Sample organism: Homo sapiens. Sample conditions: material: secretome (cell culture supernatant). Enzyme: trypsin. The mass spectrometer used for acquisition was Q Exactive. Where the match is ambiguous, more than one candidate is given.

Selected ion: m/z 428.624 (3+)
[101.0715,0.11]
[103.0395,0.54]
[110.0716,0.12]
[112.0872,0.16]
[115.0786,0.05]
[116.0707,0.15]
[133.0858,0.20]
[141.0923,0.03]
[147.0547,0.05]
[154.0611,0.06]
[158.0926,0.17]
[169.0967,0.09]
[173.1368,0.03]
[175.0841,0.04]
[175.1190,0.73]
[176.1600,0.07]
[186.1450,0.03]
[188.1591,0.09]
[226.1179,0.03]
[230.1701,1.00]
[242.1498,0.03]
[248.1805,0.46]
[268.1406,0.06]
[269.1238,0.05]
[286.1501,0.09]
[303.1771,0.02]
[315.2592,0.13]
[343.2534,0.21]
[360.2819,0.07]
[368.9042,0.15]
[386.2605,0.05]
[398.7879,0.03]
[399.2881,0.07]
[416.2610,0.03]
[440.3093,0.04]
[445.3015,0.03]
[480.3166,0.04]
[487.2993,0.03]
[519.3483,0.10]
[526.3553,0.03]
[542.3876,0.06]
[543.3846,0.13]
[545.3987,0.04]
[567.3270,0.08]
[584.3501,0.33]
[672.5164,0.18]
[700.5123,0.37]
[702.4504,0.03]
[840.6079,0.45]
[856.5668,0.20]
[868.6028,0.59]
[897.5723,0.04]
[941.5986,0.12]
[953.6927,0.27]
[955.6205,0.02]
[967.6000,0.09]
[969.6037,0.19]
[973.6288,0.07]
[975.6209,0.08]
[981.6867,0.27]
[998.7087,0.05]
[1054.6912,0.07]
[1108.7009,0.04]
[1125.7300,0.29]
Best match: [TMT6plex]-LK[TMT6plex]PALQR
Reliability: toss-up
Other candidates: [TMT6plex]-IK[TMT6plex]PALQR (toss-up)
Fragment matches (top candidate): immonium Q (101.0715), immonium R-NH3 (112.0872), y1-NH3 (158.0926), y1 (175.1190), tag ion (230.1701), y2-NH3 (286.1501), y2 (303.1771), a1 (315.2592), b1 (343.2534), b3++ (399.2881), y3 (416.2610), y4 (487.2993), internal K[TMT6plex]PA (526.3553), y5-NH3 (567.3270), y5 (584.3501), a2 (672.5164), b2 (700.5123), a4 (840.6079), b4 (868.6028), a5 (953.6927), b5 (981.6867)